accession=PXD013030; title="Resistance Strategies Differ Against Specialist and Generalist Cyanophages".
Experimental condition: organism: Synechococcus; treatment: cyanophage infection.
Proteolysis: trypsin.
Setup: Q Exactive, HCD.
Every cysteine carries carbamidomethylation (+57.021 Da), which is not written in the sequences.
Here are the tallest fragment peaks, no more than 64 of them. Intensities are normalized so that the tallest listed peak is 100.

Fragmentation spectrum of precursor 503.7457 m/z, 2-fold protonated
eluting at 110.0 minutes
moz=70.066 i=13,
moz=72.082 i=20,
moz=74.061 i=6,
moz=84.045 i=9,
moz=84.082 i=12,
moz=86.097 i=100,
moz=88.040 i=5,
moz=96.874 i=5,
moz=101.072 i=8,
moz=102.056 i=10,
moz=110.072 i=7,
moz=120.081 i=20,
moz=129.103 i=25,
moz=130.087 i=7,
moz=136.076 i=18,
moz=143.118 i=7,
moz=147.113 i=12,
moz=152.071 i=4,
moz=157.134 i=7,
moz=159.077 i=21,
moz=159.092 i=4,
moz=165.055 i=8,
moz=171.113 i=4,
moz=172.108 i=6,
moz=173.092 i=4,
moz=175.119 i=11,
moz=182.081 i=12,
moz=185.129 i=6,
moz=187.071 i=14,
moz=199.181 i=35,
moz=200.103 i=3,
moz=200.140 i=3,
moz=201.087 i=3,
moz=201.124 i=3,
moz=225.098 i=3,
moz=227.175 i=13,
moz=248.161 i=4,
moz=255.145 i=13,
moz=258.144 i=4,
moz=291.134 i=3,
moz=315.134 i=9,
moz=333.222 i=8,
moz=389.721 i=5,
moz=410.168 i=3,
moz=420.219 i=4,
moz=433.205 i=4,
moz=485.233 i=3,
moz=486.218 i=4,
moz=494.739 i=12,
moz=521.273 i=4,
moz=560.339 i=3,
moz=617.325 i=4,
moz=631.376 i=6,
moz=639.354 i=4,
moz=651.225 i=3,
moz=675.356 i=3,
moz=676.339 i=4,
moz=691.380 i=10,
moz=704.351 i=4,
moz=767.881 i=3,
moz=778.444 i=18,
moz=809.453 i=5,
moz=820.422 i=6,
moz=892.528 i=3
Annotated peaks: 147.113 y1 +K, 248.161 y2 +T, 521.273 y4 +SW, 691.380 y6 +GL, 820.422 y7 +E, 187.071 b2 +DA, 486.218 b5 +EGL, 129.103 y1-18, 130.087 y1-17, 617.325 y5-17, 88.040 a1, 159.077 a2, 494.739 parent-18^2, 258.144 int(GLS), 74.061 Imm-T, 84.045 Imm-E-18, 84.082 Imm-K-17, 86.097 Imm-L/I, 102.056 Imm-E, 159.092 Imm-W
Suggested sequence: DAEGLSWTK
Reliability: very strong, 99%
Other contenders: none found
Chemical formula: C44H67N11O16
Monoisotopic mass: 1005.4767 Da
Precursor error: +0.1 ppm
Explained intensity: 46%
Bond coverage: 5 of 8
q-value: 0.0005
Measured neutral mass: 1005.477 Da
Residues the ladder does not order: D1-A2, G4-L5, S6-W7